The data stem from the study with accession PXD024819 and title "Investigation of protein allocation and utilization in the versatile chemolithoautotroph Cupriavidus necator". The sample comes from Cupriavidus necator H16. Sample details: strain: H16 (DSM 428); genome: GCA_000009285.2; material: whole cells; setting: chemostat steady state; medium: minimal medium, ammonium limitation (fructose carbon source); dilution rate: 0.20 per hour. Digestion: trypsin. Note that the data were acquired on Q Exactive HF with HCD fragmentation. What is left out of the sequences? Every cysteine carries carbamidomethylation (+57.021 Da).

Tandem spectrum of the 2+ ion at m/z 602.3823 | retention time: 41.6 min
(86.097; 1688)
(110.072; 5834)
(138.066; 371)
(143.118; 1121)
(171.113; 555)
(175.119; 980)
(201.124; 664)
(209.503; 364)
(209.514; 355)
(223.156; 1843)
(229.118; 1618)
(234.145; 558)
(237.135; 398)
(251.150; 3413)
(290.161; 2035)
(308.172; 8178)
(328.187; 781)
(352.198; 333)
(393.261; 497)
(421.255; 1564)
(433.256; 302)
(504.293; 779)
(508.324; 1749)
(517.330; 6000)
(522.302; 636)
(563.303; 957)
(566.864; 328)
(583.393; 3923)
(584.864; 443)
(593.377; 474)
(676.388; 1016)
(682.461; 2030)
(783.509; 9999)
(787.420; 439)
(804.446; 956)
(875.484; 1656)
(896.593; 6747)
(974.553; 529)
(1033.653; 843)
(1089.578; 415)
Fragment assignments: 175.119 = y1 +R, 583.393 = y5, 682.461 = y6 +V, 783.509 = y7 +T, 896.593 = y8 +L, 1033.653 = y9 +H, 517.330 = y9^2, 566.864 = y10^2 +V, 171.113 = b2 +AV, 308.172 = b3 +H, 421.255 = b4 +L, 522.302 = b5 +T, 508.324 = y9-H2O^2, 290.161 = b3-H2O, 504.293 = b5-H2O, 143.118 = a2, 393.261 = a4, 593.377 = precursor-H2O^2, 201.124 = int. TV, 223.156 = int. HL-CO, 237.135 = int. VH, 251.150 = int. HL, 352.198 = int. HLT, 86.097 = Imm-L/I, 110.072 = Imm-H
Putative peptide: AVHLTVPLVVR, 0.99
Chemical formula: C56H98N16O13; Mass error: +0.1 ppm; Matched intensity: 85%; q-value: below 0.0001; Protein match: Succinate--CoA ligase [ADP-forming] subunit beta (sucC, Q0KE75); Measured neutral mass: 1202.750 Da
Probable co-eluting peptide: LDVAQISEISK, charge 2, m/z 601.84; its peaks: 229.118 = b2, 234.145 = y2, 328.187 = b3, 563.303 = y5, 676.388 = y6, 804.446 = y7, 875.484 = y8, 974.553 = y9, 1089.578 = y10